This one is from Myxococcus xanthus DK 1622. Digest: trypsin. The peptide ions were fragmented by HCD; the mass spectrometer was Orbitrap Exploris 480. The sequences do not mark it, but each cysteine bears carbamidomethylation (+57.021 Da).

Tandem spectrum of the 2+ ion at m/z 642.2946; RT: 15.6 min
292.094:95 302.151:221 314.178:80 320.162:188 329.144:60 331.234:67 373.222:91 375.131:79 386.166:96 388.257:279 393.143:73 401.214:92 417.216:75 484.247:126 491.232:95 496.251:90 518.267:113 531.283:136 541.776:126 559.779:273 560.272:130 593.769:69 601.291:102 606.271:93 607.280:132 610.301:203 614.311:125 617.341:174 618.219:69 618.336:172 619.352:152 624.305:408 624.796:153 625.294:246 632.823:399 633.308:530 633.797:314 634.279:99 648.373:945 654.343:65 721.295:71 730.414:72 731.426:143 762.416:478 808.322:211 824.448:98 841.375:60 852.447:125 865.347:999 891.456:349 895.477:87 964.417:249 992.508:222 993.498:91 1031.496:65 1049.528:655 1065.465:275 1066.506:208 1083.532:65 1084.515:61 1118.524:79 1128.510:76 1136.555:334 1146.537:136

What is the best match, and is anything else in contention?
M[Oxidation]SGTENPYGLAK [fairly high]

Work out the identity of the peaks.
292.094 (b(3)); 329.144 (b(4)-CH4SO); 331.234 (y(3)); 375.131 (b(4)-H2O); 388.257 (y(4)); 393.143 (b(4)); 559.779 (y(11)-H2O^2+); 560.272 (y(11)-NH3^2+); 610.301 (prec-CH4SO^2+); 618.219 (b(6)-H2O); 633.797 (prec-NH3^2+); 648.373 (y(6)); 762.416 (y(7)); 891.456 (y(8)); 992.508 (y(9)); 1049.528 (y(10)); 1136.555 (y(11))
Another precursor seems to contribute: FATVGSDDQGMR, 2+, precursor 642.29. Ions: 320.162 (b(3)); 606.271 (y(5)); 721.295 (y(6)); 808.322 (y(7)); 865.347 (y(8)); 964.417 (y(9)); 1065.465 (y(10))